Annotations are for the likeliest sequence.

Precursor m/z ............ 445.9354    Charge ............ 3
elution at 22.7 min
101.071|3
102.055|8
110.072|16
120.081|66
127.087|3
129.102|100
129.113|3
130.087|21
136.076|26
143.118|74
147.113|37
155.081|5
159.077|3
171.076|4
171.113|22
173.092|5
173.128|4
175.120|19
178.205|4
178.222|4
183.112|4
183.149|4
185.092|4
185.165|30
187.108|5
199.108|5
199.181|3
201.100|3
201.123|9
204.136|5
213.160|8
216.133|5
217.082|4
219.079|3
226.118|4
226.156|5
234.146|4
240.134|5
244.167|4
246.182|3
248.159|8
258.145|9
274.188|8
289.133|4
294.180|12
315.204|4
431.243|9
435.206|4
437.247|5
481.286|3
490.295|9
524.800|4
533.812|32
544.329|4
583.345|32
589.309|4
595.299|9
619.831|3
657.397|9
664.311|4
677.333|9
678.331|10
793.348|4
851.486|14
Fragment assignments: {"147.11": "y1", "294.18": "y2", "431.24": "y3", "544.33": "y4", "851.49": "y7", "490.30": "y8²⁺", "533.81": "y9²⁺", "583.35": "y10²⁺", "171.11": "b2", "129.10": "y1-H2O", "130.09": "y1-NH3", "524.80": "y9-H2O²⁺", "143.12": "a2", "185.17": "IV-CO internal", "187.11": "VS internal", "213.16": "IV internal", "216.13": "SK internal", "315.20": "VSK internal", "110.07": "H immonium", "120.08": "F immonium"}
Proposed peptide: GIVSKGHIIHFK
Match confidence: very strong, 99%
Monoisotopic mass: 1334.7823 Da
Matched intensity: 66%
Observed mass: 1334.784 Da
Peptide ends: one end was not made by the enzyme
Order taken from the database: G1-I2, G6-I8

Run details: Recorded for this sample: run type: standard; material: synthetic tryptic peptide pool. Instrument: Orbitrap Fusion ETD, HCD. The peptides are synthetic standards.